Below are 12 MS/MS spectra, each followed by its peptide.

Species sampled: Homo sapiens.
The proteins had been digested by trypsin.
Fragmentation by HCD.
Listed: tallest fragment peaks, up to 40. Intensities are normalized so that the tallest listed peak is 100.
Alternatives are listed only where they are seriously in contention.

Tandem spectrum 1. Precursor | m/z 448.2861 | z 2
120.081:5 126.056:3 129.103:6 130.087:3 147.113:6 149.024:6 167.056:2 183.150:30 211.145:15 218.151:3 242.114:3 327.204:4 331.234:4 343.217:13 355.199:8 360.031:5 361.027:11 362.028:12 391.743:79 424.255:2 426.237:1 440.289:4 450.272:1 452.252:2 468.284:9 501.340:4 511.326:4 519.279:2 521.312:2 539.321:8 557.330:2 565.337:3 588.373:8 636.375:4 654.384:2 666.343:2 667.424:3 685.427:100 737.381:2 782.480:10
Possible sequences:
1. LPPSGLLAK: 99%
Intensity explained: 80% | Backbone bonds with an ion: 8 of 8 | From protein: Potassium/sodium hyperpolarization-activated cyclic nucleotide-gated channel 3 (HCN3, Q9P1Z3)
Peak labels: y1 = 147.113, y2 = 218.151, y3 = 331.234, y5 = 501.340, y6 = 588.373, y7 = 685.427, y7²⁺ = 343.217, y8 = 782.480, y8²⁺ = 391.743, b2 = 211.145, b5 = 452.252, b6 = 565.337, y1-H2O = 129.103, y1-NH3 = 130.087, a2 = 183.150, a5 = 424.255, internal-PSG = 242.114, internal-PSGL = 355.199, internal-PSGLL = 468.284, internal-PSGLLA = 539.321

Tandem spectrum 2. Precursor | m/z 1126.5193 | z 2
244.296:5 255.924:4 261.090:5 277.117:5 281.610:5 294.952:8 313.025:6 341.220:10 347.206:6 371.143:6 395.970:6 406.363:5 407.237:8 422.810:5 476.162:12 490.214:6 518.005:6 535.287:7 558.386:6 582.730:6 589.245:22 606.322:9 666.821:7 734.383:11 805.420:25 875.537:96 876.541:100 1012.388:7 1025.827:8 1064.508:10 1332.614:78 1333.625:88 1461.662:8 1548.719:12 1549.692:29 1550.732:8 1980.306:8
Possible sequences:
1. [Acetyl]-IGC[Carbamidomethyl]FALSEPGNGSDAGAASTTAR: 90%
Intensity explained: 40% | Backbone bonds with an ion: 10 of 22 | From protein: Short-chain specific acyl-CoA dehydrogenase, mitochondrial (ACADS, P16219)
Peak labels: y3 = 347.206, y5 = 535.287, y6 = 606.322, y8 = 734.383, y9 = 805.420, y12 = 1064.508, y15²⁺ = 666.821, y16 = 1461.662, y17 = 1548.719, b13 = 1332.614, b13 isotope = 1333.625

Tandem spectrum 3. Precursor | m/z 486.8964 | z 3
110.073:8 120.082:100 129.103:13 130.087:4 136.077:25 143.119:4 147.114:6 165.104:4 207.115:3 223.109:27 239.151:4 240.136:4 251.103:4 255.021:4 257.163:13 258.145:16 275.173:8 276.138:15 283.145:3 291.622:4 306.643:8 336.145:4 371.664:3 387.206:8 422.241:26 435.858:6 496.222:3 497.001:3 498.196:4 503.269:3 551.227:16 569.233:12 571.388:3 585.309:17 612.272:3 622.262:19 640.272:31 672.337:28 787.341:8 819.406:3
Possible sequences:
1. SGDHTAAFSYFQK: 99%
Intensity explained: 85% | Backbone bonds with an ion: 8 of 12 | From protein: DAP3-binding cell death enhancer 1 (DELE1, Q14154)
Peak labels: y1 = 147.114, y2 = 275.173, y3 = 422.241, y4 = 585.309, y5 = 672.337, y6 = 819.406, b5 = 498.196, b6 = 569.233, b7 = 640.272, b8 = 787.341, y1-H2O = 129.103, y1-NH3 = 130.087, y2-H2O = 257.163, y2-NH3 = 258.145, b6-H2O = 551.227, b7-H2O = 622.262, a7 = 612.272, internal-SY-CO = 223.109, internal-SY = 251.103, internal-FQ = 276.138, imm H = 110.073, imm F = 120.082, imm Y = 136.077

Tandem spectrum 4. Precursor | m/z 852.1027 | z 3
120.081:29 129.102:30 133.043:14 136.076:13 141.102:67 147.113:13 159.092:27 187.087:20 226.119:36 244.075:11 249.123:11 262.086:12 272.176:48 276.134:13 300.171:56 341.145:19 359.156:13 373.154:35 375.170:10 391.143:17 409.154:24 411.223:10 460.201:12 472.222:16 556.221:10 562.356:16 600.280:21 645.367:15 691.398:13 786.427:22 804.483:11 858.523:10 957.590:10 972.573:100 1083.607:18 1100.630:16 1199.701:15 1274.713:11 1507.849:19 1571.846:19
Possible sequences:
1. LWC[Carbamidomethyl]TFFQPQM[Oxidation]VQPALESSLKK: 99%
Intensity explained: 80% | Backbone bonds with an ion: 10 of 20 | From protein: Aldo-keto reductase family 1 member C4 (AKR1C4, P17516)
Peak labels: y1 = 147.113, y5 = 562.356, y6 = 691.398, y7 = 804.483, y9 = 972.573, y10 = 1100.630, y11 = 1199.701, y14 = 1571.846, y14²⁺ = 786.427, b2 = 300.171, b3 = 460.201, y1-H2O = 129.102, y10-NH3 = 1083.607, y14-CH4SO = 1507.849, a2 = 272.176, internal-QP = 226.119, internal-C[Carbamidomethyl]T-H2O = 244.075, internal-TF = 249.123, internal-C[Carbamidomethyl]T = 262.086, internal-FQ = 276.134, internal-PQM[Oxidation] = 373.154, internal-QM[Oxidation]V = 375.170, internal-C[Carbamidomethyl]TF-H2O = 391.143, internal-C[Carbamidomethyl]TF = 409.154, internal-PALE = 411.223, internal-PQM[Oxidation]V = 472.222, internal-C[Carbamidomethyl]TFF = 556.221, internal-PQM[Oxidation]VQ = 600.280, imm F = 120.081, imm C(cam) = 133.043, imm W = 159.092

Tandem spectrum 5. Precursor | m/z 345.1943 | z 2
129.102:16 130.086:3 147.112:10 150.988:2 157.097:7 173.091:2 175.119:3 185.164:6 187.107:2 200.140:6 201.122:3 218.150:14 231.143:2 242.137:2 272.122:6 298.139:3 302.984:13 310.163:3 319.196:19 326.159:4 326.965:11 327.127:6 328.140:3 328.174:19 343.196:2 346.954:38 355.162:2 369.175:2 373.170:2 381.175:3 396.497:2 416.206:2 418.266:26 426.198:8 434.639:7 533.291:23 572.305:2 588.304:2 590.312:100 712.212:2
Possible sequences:
1. VGDVTAK: 99%
Intensity explained: 62% | Backbone bonds with an ion: 6 of 6 | From protein: Ectoderm-neural cortex protein 1 (ENC1, O14682)
Peak labels: y1 = 147.112, y2 = 218.150, y3 = 319.196, y4 = 418.266, y5 = 533.291, y6 = 590.312, b2 = 157.097, b3 = 272.122, y1-NH3 = 130.086, y2-H2O = 200.140, y2-NH3 = 201.122, y6-H2O = 572.305, a2 = 129.102, internal-TA = 173.091, internal-GDVT = 373.170

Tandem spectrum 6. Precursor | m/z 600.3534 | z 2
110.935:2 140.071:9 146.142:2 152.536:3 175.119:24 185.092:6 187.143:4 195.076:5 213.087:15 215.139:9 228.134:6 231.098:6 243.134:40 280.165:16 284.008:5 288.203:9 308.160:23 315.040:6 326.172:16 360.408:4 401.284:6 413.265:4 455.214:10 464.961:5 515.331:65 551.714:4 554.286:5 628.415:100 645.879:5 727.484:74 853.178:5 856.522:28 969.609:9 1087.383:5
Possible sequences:
1. Q[Deamidated]TLEVINLLR: 99%
Intensity explained: 80% | Backbone bonds with an ion: 8 of 9 | From protein: Kelch-like protein 20 (KLHL20, Q9Y2M5)
Peak labels: y1 = 175.119, y2 = 288.203, y3 = 401.284, y4 = 515.331, y5 = 628.415, y6 = 727.484, y7 = 856.522, y8 = 969.609, b2 = 231.098, b2-H2O = 213.087, b3-H2O = 326.172, b4-H2O = 455.214, b5-H2O = 554.286, internal-TL-CO = 187.143, internal-TL = 215.139, internal-IN = 228.134, internal-LE = 243.134

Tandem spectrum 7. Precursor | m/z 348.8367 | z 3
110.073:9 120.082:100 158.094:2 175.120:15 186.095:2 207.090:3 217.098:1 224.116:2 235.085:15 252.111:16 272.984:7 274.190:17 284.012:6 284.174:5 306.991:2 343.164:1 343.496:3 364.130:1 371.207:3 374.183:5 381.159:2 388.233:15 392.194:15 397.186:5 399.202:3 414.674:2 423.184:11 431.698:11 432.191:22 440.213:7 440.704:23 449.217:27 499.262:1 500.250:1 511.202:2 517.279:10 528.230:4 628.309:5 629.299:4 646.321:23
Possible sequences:
1. FNHEENVR: 99%
Intensity explained: 74% | Backbone bonds with an ion: 7 of 7 | From protein: Sprouty-related, EVH1 domain-containing protein 1 (SPRED1, Q7Z699)
Peak labels: y1 = 175.120, y2 = 274.190, y3 = 388.233, y4 = 517.279, y5 = 646.321, y6²⁺ = 392.194, y7²⁺ = 449.217, b4 = 528.230, y1-NH3 = 158.094, y3-NH3 = 371.207, y4-H2O = 499.262, y4-NH3 = 500.250, y5-H2O = 628.309, y5-NH3 = 629.299, y7-H2O²⁺ = 440.213, y7-NH3²⁺ = 440.704, b4-NH3 = 511.202, p-NH3³⁺ = 343.164, internal-NH-CO = 224.116, internal-NH = 252.111, imm H = 110.073, imm F = 120.082

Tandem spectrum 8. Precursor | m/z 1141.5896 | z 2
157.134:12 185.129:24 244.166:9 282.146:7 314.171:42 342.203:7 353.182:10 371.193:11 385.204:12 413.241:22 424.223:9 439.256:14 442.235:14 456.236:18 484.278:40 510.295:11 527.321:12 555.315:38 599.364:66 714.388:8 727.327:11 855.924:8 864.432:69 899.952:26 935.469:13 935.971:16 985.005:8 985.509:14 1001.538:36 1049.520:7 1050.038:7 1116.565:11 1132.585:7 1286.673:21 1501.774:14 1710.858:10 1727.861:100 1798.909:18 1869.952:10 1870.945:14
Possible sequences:
1. ALEVAAPESQGLDSSLDGAARPK: 99%
Intensity explained: 82% | Backbone bonds with an ion: 12 of 22 | From protein: Transcription factor Sp6 (SP6, Q3SY56)
Peak labels: y2 = 244.166, y6 = 599.364, y7 = 714.388, y10 = 1001.538, y11 = 1116.565, y13 = 1286.673, y15 = 1501.774, y17 = 1727.861, y17²⁺ = 864.432, y18 = 1798.909, y18²⁺ = 899.952, y19²⁺ = 935.469, y20²⁺ = 985.005, y21²⁺ = 1049.520, b2 = 185.129, b3 = 314.171, b4 = 413.241, b5 = 484.278, b6 = 555.315, y17-NH3²⁺ = 855.924, a2 = 157.134, a6 = 527.321, p-H2O²⁺ = 1132.585, internal-LEV = 342.203, internal-EVAA = 371.193, y19²⁺ isotope = 935.971, y20²⁺ isotope = 985.509

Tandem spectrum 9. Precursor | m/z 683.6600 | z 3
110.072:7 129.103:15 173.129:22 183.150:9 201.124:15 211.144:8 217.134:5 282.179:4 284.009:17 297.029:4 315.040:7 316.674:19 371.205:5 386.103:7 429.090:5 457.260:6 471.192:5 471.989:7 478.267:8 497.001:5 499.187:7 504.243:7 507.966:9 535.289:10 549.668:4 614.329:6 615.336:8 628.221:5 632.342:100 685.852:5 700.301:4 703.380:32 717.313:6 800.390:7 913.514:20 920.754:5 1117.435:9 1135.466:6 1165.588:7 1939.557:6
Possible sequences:
1. VTC[Carbamidomethyl]EDLESDSPLAPGPFSK: 90%
Intensity explained: 62% | Backbone bonds with an ion: 6 of 18 | From protein: Transcription factor Sp6 (SP6, Q3SY56)
Peak labels: y4 = 478.267, y5 = 535.289, y6 = 632.342, y6²⁺ = 316.674, y7 = 703.380, y9 = 913.514, y9²⁺ = 457.260, b2 = 201.124, y1-H2O = 129.103, y6-H2O = 614.329, b6-H2O = 700.301, a2 = 173.129, internal-PL-CO = 183.150, internal-PL = 211.144

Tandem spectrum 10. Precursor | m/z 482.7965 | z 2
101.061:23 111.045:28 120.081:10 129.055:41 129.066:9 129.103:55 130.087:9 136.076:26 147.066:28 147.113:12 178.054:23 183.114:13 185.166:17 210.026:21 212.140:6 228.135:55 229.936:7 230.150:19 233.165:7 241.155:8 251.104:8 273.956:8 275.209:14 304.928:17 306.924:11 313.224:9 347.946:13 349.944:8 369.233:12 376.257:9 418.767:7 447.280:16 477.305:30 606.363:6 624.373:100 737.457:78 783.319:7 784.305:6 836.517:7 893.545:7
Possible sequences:
1. AGVIFTTKK: 99%
Intensity explained: 57% | Backbone bonds with an ion: 8 of 8 | From protein: C-C motif chemokine 24 (CCL24, O00175)
Peak labels: y1 = 147.113, y2 = 275.209, y3 = 376.257, y4 = 477.305, y5 = 624.373, y6 = 737.457, y6²⁺ = 369.233, y7²⁺ = 418.767, y8 = 893.545, y8²⁺ = 447.280, b2 = 129.066, b3 = 228.135, y1-H2O = 129.103, y1-NH3 = 130.087, y4-H2O²⁺ = 230.150, y5-H2O = 606.363, imm F = 120.081

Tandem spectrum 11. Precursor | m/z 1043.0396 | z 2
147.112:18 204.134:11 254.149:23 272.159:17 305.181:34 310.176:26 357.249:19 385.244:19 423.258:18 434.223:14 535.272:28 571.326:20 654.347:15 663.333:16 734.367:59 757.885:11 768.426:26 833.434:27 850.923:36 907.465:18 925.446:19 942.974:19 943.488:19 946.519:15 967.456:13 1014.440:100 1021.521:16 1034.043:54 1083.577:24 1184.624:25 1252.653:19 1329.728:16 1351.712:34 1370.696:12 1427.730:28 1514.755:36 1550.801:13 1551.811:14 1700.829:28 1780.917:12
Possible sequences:
1. VTAIWSGWTHLVAQTETGK: 99%
Intensity explained: 72% | Backbone bonds with an ion: 17 of 18 | From protein: Secretion-regulating guanine nucleotide exchange factor (SERGEF, Q9UGK8)
Peak labels: y1 = 147.112, y2 = 204.134, y3 = 305.181, y4 = 434.223, y5 = 535.272, y6 = 663.333, y7 = 734.367, y8 = 833.434, y9 = 946.519, y10 = 1083.577, y11 = 1184.624, y12 = 1370.696, y13 = 1427.730, y14 = 1514.755, y14²⁺ = 757.885, y15 = 1700.829, y15²⁺ = 850.923, y16²⁺ = 907.465, y17²⁺ = 942.974, b3 = 272.159, b4 = 385.244, b5 = 571.326, b11 = 1252.653, b12 = 1351.712, b14 = 1550.801, b16 = 1780.917, b3-H2O = 254.149, a4 = 357.249, p-H2O²⁺ = 1034.043, b14 isotope = 1551.811

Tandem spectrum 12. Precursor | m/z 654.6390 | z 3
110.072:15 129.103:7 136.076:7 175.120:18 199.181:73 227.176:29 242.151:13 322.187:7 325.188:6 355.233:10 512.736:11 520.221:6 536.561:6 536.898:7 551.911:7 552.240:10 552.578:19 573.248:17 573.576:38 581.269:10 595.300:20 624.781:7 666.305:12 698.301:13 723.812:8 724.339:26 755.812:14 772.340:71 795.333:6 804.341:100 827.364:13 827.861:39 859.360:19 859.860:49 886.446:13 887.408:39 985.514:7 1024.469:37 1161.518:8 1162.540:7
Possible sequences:
1. LLQPDM[Oxidation]SHHYESWFR: 99%
Intensity explained: 77% | Backbone bonds with an ion: 12 of 14 | From protein: Transcription factor Sp6 (SP6, Q3SY56)
Peak labels: y1 = 175.120, y2 = 322.187, y4 = 595.300, y5 = 724.339, y6 = 887.408, y7 = 1024.469, y7²⁺ = 512.736, y8 = 1161.518, y8²⁺ = 581.269, y9²⁺ = 624.781, y10²⁺ = 698.301, y11²⁺ = 755.812, y12²⁺ = 804.341, y12³⁺ = 536.561, b2 = 227.176, b3 = 355.233, y10-CH4SO²⁺ = 666.305, y11-CH4SO²⁺ = 723.812, y12-CH4SO²⁺ = 772.340, y12-H2O²⁺ = 795.333, y13-H2O²⁺ = 859.360, y13-NH3²⁺ = 859.860, a2 = 199.181, internal-LQ = 242.151, imm H = 110.072, imm Y = 136.076, y12³⁺ isotope = 536.898